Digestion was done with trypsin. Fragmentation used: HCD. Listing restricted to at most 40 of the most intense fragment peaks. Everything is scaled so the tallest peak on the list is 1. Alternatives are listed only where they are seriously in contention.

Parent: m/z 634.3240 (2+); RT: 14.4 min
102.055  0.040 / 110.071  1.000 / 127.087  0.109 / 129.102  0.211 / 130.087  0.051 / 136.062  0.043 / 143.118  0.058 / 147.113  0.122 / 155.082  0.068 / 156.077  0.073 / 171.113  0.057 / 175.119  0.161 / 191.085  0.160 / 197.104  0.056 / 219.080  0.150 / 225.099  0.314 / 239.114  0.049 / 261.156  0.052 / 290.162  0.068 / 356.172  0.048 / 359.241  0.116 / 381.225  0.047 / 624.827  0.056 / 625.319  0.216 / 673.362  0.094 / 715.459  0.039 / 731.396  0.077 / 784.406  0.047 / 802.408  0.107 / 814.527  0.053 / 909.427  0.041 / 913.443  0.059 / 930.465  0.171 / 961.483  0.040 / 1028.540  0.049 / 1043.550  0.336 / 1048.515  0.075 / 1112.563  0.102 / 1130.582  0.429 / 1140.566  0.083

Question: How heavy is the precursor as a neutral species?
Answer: Take the m/z, subtract 1.00728, multiply what remains by 2, and you get 1266.633 Da.

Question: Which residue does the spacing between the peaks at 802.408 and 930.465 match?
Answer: Between the peaks lies a gap of 128.057, matching glutamine (Q), for which the residue mass is 128.059.

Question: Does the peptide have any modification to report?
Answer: No reportable modification.

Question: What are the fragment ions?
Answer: y_1+ 175.119, y_3+ 359.241, y_6+ 673.362, y_7+ 802.408, y_8+ 930.465, y_9+ 1043.550, y_10+ 1130.582, b_2+ 225.099, y_8-NH3+ 913.443, y_10-H2O+ 1112.563, a_2+ 197.104, parent-H2O++ 625.319, immonium E 102.055, immonium H 110.071

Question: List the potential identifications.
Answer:
* HSLQEAQDIAR	99%

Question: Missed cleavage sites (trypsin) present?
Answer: None present.